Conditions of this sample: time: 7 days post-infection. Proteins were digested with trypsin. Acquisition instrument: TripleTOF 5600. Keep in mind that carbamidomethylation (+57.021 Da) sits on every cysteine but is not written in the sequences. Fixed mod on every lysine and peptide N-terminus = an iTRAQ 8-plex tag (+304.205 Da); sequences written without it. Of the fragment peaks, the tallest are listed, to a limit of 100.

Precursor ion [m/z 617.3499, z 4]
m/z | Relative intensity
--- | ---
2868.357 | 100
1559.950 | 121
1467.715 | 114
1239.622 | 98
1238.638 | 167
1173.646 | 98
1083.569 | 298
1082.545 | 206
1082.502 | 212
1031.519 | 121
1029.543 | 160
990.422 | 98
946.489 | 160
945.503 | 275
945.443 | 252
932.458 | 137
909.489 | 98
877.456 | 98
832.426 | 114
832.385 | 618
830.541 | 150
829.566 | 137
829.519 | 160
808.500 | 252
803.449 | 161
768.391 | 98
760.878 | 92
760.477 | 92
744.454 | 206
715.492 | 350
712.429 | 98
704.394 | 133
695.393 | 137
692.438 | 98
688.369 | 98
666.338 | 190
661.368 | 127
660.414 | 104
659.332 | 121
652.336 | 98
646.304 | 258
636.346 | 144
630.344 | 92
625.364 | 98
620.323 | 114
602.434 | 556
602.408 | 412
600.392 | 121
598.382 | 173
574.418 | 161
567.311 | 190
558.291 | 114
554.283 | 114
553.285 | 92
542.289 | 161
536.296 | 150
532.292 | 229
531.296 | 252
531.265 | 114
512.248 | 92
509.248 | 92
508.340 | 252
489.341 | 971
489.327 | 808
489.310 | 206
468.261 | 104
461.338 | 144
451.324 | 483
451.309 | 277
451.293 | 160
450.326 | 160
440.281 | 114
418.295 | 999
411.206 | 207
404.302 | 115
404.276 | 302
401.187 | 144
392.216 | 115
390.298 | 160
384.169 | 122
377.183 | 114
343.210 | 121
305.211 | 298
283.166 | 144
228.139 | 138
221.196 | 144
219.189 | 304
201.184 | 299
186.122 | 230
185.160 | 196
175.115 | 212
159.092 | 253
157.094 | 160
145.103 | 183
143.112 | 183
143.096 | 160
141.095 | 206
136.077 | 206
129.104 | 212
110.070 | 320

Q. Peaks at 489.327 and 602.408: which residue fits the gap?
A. For a gap of 113.081, the match is leucine or isoleucine (L/I), with residue mass 113.084.

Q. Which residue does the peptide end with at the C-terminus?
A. Arginine (R).

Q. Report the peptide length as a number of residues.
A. Peptide length = 19 residues.

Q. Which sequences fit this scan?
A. LALLNVATQGVHLWDLQDR
Confidence in the match: 0.99
Next best: -

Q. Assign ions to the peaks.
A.
- 110.070: imm(H)
- 159.092: imm(W)
- 175.115: y1+
- 305.211: cleaved tag
- 390.298: a1+
- 418.295: b1+
- 440.281: int LLNV
- 461.338: a2+
- 489.327: b2+
- 531.296: y4+
- 574.418: a3+
- 602.408: b3+
- 646.304: y5+
- 715.492: b4+
- 760.878: y13-H2O++
- 829.519: b5+
- 832.385: y6+
- 1082.545: y8+
- 1238.638: y10+
- 1467.715: y12+

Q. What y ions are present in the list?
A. y1, y4, y5, y6, y8, y10 and y12.

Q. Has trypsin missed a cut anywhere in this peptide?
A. No, none.